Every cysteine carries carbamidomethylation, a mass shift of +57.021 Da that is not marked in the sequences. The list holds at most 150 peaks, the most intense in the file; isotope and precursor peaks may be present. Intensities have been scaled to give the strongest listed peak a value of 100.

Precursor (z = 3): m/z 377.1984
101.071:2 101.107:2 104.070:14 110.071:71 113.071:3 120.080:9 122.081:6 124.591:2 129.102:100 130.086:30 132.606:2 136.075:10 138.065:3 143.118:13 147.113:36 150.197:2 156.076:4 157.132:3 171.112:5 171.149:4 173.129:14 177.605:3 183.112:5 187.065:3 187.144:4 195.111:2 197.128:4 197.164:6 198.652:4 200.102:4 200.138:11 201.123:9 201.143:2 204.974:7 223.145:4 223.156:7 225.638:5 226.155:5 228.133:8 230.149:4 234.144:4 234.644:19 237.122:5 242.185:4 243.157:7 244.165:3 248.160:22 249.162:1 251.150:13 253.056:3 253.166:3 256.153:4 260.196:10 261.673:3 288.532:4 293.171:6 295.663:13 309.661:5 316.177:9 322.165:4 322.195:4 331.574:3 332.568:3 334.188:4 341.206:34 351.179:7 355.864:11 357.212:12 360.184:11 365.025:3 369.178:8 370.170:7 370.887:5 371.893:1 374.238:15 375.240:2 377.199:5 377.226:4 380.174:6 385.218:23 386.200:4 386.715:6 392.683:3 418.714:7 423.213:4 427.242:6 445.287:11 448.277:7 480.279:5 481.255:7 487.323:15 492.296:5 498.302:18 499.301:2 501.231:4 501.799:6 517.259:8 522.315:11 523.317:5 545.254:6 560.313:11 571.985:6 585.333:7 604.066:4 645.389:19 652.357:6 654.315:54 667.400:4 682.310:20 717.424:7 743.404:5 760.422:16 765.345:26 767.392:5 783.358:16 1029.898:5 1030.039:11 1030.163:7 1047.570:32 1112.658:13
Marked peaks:
147.11 y(1) +K
248.16 y(2) +T
448.28 y(4) +TV
585.33 y(5) +H
293.17 y(5)++
251.15 b(2) +HL
545.25 b(4) +M(+15.99)F
682.31 b(5) +H
783.36 b(6) +T
129.10 y(1)-H2O
130.09 y(1)-NH3
230.15 y(2)-H2O
334.19 b(3)-CH4SO
380.17 b(3)-H2O
481.26 b(4)-CH4SO
765.35 b(6)-H2O
223.16 a(2)
517.26 a(4)
654.32 a(5)
355.86 precursor-CH4SO+++
377.20 precursor+++
101.11 imm K
110.07 imm H
120.08 imm F
249.16 y(2) isotope
Call: HLM(+15.99)FHTVTK (0.99)
Mods: oxidation on M3 | Chemical formula: C51H80N14O13S | Backbone bonds with an ion: 6 of 8 | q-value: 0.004 | Protein match: AT-rich interactive domain-containing protein 2 (ARID2, Q68CP9) | Neutral mass: 1128.573 Da

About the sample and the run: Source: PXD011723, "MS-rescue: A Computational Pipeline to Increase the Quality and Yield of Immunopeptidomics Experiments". Sample organism: Homo sapiens. Detergent lysis, W6/32 anti-HLA class I immunoprecipitation, acid elution, reversed-phase prefractionation pooled into two fractions (odd/even), nano-UPLC-MS/MS on Orbitrap Fusion Lumos, unspecific cleavage, label-free. No protease digestion was performed before the peptides were measured. Instrument for these spectra: Orbitrap Fusion Lumos.